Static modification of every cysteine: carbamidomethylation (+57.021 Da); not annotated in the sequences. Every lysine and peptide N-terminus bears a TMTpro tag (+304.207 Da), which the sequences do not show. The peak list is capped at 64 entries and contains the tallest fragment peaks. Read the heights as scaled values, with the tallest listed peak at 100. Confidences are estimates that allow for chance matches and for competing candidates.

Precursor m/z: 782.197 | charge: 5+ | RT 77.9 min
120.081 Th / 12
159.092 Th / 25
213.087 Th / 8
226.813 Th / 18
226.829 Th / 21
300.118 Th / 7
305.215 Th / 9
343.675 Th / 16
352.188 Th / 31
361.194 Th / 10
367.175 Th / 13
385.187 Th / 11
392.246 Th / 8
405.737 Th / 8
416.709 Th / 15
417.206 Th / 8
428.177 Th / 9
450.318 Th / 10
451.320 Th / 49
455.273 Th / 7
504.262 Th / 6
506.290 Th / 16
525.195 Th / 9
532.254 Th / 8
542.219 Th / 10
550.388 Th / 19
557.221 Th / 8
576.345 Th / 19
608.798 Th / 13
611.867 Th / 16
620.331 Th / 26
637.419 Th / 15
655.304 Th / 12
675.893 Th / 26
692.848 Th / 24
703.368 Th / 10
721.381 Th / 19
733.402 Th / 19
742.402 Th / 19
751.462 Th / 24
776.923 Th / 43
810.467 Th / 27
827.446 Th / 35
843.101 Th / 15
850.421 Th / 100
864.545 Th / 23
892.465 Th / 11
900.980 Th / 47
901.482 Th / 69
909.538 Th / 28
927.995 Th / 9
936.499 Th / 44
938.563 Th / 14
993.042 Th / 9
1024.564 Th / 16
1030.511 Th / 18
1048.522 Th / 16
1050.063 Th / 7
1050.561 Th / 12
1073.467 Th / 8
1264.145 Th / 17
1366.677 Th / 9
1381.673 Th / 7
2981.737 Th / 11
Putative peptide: SNNTEPTWFPDSQNLAFTSDQAGRPQVYK - 0.95
Modifications: only the fixed ones; Intensity explained: 64%; Residues the ladder does not order: P6-T7, W8-F9, P10-Q13, G23-R24, P25-Y28
Fragment ions:
- y1, 451.320
- y5, 938.563
- y7++, 576.345
- y8++, 611.867
- y9++, 675.893
- y10++, 733.402
- y11++, 776.923
- y12++, 827.446
- y13++, 900.980
- y14++, 936.499
- y15++, 993.042
- y16++, 1050.063
- b1, 392.246
- b2, 506.290
- b3, 620.331
- b4, 721.381
- b5, 850.421
- b7, 1048.522
- b9, 1381.673
- y13-NH3++, 892.465
- y14-NH3++, 927.995
- b4-H2O, 703.368
- b7-H2O, 1030.511
- int. PD, 213.087
- int. PDS, 300.118
- int. PTW-H2O, 367.175
- int. PTW, 385.187
- int. PDSQ, 428.177
- int. PTWF, 532.254
- int. PDSQN, 542.219
- int. PDSQNL, 655.304
- immonium F, 120.081
- immonium W, 159.092
- tag ion, 305.215
- y13++ 13C, 901.482
- y16++ 13C, 1050.561

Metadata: The protein sample was treated with trypsin for digestion. The instrument in this experiment was Orbitrap Fusion Lumos.